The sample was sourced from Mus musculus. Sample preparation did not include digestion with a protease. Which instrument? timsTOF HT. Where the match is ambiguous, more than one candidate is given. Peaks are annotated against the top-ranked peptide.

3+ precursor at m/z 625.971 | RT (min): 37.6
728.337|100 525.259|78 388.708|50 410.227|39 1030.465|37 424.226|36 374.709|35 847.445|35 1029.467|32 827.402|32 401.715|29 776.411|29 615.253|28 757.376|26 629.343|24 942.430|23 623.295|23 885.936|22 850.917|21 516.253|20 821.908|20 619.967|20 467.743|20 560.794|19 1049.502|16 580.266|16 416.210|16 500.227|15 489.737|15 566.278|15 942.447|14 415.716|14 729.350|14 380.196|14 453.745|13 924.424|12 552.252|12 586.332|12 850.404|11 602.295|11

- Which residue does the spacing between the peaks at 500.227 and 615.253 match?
  Here the gap is 115.026, a match for aspartate (D) with its residue mass of 115.027.

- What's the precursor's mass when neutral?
  1874.891 Da, which is the difference m/z − 1.00728 multiplied by 3.

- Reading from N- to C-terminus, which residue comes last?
  Serine, S.

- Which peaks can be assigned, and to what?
  b7-NH3^2+: 380.196
b7^2+: 388.708
b8-NH3^2+: 415.716
b8^2+: 424.226
b9^2+: 467.743
y4: 500.227
b10-H2O^2+: 516.253
b10^2+: 525.259
b11-NH3^2+: 566.278
y16^3+: 602.295
y5: 615.253
precursor-H2O^3+: 619.967
b6: 629.343
y6: 728.337
b14^2+: 757.376
b7: 776.411
y7: 827.402
b8: 847.445
b15^2+: 850.404
b16^2+: 885.936
y8-H2O: 924.424
y8: 942.430
y9: 1029.467
y9 M+1: 1030.465
b10: 1049.502

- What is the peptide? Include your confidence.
  APAKFNFASDVIDHWAS, almost certain, 99%